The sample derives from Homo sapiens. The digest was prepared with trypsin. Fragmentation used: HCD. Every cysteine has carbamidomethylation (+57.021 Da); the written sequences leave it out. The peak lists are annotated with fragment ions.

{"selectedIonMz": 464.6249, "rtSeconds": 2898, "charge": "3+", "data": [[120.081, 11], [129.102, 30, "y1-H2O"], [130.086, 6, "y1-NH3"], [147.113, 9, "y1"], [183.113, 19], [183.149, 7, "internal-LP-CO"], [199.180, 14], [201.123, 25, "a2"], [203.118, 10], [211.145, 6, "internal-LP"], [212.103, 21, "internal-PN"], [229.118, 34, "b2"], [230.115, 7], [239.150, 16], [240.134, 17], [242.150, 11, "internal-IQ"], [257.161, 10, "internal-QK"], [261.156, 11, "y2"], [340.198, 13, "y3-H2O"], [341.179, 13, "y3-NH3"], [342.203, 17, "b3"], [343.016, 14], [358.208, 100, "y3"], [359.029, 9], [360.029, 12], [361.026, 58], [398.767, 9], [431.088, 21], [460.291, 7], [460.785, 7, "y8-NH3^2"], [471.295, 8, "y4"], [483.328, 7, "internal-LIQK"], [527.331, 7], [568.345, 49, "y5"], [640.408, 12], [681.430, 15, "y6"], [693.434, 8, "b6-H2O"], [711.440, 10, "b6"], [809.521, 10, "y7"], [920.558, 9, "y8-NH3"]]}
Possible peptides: {"IDLIQKLPLPNK": 0.99}
Mods: none; Calculated mass: 1390.8548 Da; Protein match: Suppressor of cytokine signaling 6 (SOCS6, O14544); Location: 514-525; Species: Homo sapiens; Measured neutral mass: 1390.853 Da; Order taken from the database: I1-D2, I4-Q5